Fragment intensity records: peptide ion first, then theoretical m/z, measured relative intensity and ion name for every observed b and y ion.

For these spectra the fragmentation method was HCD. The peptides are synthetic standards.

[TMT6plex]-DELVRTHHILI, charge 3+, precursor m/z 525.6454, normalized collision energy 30
132.102   0.02 (y1)
245.186   0.17 (y2)
345.197   0.02 (b1)
421.750   0.01 (b5 2+)
474.240   0.01 (b2)
495.329   0.01 (y4)
540.804   0.53 (b7 2+)
587.324   0.04 (b3)
609.333   1.00 (b8 2+)
665.875   0.30 (b9 2+)
722.417   0.03 (b10 2+)

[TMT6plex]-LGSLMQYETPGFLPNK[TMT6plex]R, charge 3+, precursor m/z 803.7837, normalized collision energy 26
579.353   0.75 (y8 2+)
629.877   1.00 (y9 2+)
743.473   0.25 (y4)
859.491   0.50 (b6)
1034.048   0.25 (y16 2+)
1151.597   0.25 (b8)
1157.699   0.50 (y8)
1252.645   0.25 (b9)

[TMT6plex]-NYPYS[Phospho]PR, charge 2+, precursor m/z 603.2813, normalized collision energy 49
175.119   0.85 (y1)
272.172   0.65 (y2)
344.213   1.00 (b1)
507.276   0.72 (b2)
604.329   0.04 (b3)
767.393   0.03 (b4)

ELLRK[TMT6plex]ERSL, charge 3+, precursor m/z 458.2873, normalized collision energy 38
132.102   0.38 (y1)
219.134   0.31 (y2)
243.134   0.45 (b2)
375.235   0.55 (y3)
431.271   1.00 (y5 2+)
499.813   0.62 (b6 2+)
504.278   0.41 (y4)
509.322   0.31 (y6 2+)
512.319   0.14 (b4)
565.864   0.10 (y7 2+)

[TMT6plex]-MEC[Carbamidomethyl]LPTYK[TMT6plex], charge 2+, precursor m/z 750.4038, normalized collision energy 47
361.211   0.77 (b1)
376.276   0.45 (y1)
490.253   1.00 (b2)
539.339   0.22 (y2)
640.387   0.09 (y3)
650.284   0.61 (b3)
737.440   0.21 (y4)
763.368   0.09 (b4)
850.524   0.02 (y5)
860.421   0.02 (b5)
961.468   0.01 (b6)

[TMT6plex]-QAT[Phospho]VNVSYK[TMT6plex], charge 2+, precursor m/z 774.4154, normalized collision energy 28
358.229   0.04 (b1)
376.276   0.03 (y1)
429.266   0.03 (b2)
539.339   0.02 (y2)
626.371   0.03 (y3)
725.440   1.00 (y4)
839.482   0.03 (y5)
938.551   0.04 (y6)

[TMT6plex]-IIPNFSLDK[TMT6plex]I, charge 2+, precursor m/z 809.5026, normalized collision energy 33
343.254   0.71 (b1)
456.338   1.00 (b2)
489.360   0.42 (y2)
581.837   0.06 (y8 2+)
604.387   0.06 (y3)
638.379   0.05 (y9 2+)
667.434   0.03 (b4)
717.471   0.03 (y4)
743.955   0.09 (b9 2+)
804.503   0.08 (y5)
814.502   0.03 (b5)
901.534   0.02 (b6)
951.571   0.03 (y6)
1014.619   0.01 (b7)
1065.614   0.02 (y7)
1129.646   0.11 (b8)
1162.667   0.56 (y8)
1275.751   0.12 (y9)

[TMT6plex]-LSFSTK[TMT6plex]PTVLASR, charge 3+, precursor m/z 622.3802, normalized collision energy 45
175.119   0.98 (y1)
262.151   0.16 (y2)
333.188   0.18 (y3)
343.254   0.56 (b1)
430.286   0.54 (b2)
446.272   0.19 (y4)
545.341   0.16 (y5)
550.853   0.06 (y8 2+)
561.850   0.75 (b6 2+)
577.355   0.31 (b3)
601.377   0.12 (y9 2+)
610.376   0.03 (b7 2+)
644.893   0.09 (y10 2+)
646.388   0.23 (y6)
660.900   0.42 (b8 2+)
664.387   0.36 (b4)
710.434   0.23 (b9 2+)
718.427   0.08 (y11 2+)
743.441   1.00 (y7)
761.943   0.15 (y12 2+)
765.434   0.23 (b5)
766.976   0.07 (b10 2+)
846.011   0.07 (b12 2+)
1100.699   0.06 (y8)
1201.747   0.07 (y9)
1288.779   0.09 (y10)
1435.847   0.04 (y11)
1522.879   0.04 (y12)

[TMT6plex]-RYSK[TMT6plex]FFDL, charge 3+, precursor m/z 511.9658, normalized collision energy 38
132.102   0.75 (y1)
193.639   0.62 (b1 2+)
247.129   1.00 (y2)
275.171   0.12 (b2 2+)
386.271   0.12 (b1)
497.316   0.37 (b4 2+)
549.335   0.37 (b2)
570.850   0.50 (b5 2+)
636.367   0.75 (b3)
644.384   0.37 (b6 2+)
701.898   0.37 (b7 2+)

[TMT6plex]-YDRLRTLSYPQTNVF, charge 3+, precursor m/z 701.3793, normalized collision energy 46
166.086   0.88 (y1)
265.155   0.18 (y2)
332.684   0.17 (b3 2+)
389.226   0.03 (b4 2+)
393.234   0.28 (b1)
467.277   0.24 (b5 2+)
508.260   1.00 (b2)
517.801   0.09 (b6 2+)
574.343   0.20 (b7 2+)
617.859   0.58 (b8 2+)
699.391   0.41 (b9 2+)
719.888   0.03 (y12 2+)
747.917   0.24 (b10 2+)
777.446   0.05 (b4)
797.939   0.22 (y13 2+)
811.946   0.14 (b11 2+)
919.492   0.05 (b13 2+)
1234.711   0.04 (b8)

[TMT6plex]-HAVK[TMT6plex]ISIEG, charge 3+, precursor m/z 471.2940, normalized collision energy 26
205.082   0.08 (y2)
219.637   0.02 (b2 2+)
269.171   0.05 (b3 2+)
318.166   0.04 (y3)
367.229   0.07 (b1)
438.266   0.09 (b2)
447.800   0.51 (b4 2+)
504.342   0.46 (b5 2+)
537.335   0.02 (b3)
547.858   1.00 (b6 2+)
604.400   0.75 (b7 2+)
668.921   0.06 (b8 2+)
875.540   0.05 (y6)

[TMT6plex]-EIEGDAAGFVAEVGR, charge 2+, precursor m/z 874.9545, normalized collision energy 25
175.119   0.12 (y1)
232.140   0.10 (y2)
331.209   0.61 (y3)
359.213   0.76 (b1)
460.251   0.06 (y4)
472.297   0.39 (b2)
531.289   0.10 (y5)
601.339   0.53 (b3)
630.357   0.06 (y6)
658.361   0.04 (b4)
773.388   1.00 (b5)
777.425   0.04 (y7)
834.447   0.14 (y8)
844.425   0.12 (b6)
905.484   0.10 (y9)
915.462   0.12 (b7)
972.484   0.08 (b8)
976.521   0.67 (y10)
1091.548   0.04 (y11)
1119.552   0.06 (b9)
1148.569   0.16 (y12)
1218.620   0.04 (b10)
1277.612   0.08 (y13)
1289.657   0.04 (b11)
1390.696   0.06 (y14)
1418.700   0.04 (b12)